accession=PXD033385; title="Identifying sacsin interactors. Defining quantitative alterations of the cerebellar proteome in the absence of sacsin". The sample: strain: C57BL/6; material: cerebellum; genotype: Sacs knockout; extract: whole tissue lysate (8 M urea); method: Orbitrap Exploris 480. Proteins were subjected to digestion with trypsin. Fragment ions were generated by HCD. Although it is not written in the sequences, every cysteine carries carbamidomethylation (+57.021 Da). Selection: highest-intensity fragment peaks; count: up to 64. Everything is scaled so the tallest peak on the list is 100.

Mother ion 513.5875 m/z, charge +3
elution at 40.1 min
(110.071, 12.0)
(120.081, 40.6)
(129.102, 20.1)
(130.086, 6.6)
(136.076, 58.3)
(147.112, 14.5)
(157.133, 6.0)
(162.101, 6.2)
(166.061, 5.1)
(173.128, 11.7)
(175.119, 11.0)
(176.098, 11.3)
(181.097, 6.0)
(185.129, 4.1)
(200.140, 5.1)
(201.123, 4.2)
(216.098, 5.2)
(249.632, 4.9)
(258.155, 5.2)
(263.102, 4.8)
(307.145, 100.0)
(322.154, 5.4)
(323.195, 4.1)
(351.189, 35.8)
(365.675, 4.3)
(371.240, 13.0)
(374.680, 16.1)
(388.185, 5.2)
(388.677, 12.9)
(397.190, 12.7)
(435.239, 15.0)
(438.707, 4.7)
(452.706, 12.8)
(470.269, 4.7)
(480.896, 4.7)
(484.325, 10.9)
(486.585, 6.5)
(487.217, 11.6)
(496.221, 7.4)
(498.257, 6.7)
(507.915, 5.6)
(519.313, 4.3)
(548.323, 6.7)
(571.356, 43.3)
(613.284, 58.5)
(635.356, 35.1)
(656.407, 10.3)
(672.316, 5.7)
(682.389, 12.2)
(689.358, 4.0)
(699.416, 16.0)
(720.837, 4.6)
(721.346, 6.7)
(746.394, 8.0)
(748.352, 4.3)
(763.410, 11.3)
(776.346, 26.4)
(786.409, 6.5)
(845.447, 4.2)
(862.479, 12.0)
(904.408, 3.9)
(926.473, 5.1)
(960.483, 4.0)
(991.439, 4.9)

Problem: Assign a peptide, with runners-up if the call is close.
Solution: RGHFDYQSLLM(ox)R
Probability: 0.99

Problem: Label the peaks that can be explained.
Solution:
ion	m/z
imm H	110.071
imm F	120.081
imm Y	136.076
internal SL-CO	173.128
y1	175.119
b3++	176.098
internal SL	201.123
internal QS	216.098
b4++	249.632
y2-CH4SO	258.155
internal FD	263.102
b5++	307.145
y2	322.154
a3	323.195
b3	351.189
y3-CH4SO	371.240
b6++	388.677
y3	435.239
b7++	452.706
y4-CH4SO	484.325
b8-H2O++	487.217
b8++	496.221
b4	498.257
parent-NH3+++	507.915
y4	548.323
y5-CH4SO	571.356
b5	613.284
y5	635.356
y6-CH4SO	699.416
y6-NH3	746.394
a6	748.352
y6	763.410
b6	776.346
y7-CH4SO	862.479
b7	904.408
y7	926.473
b8	991.439

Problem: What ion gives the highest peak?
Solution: m/z 307.145 represents b5++, namely the first 5 residues (RGHFD), charge 2+.

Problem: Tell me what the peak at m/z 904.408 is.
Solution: Ion: b7. m/z: 904.408. Corresponds to the first 7 residues (RGHFDYQ), charge 1+.

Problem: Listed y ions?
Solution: y1, y2, y3, y4, y5, y6 and y7.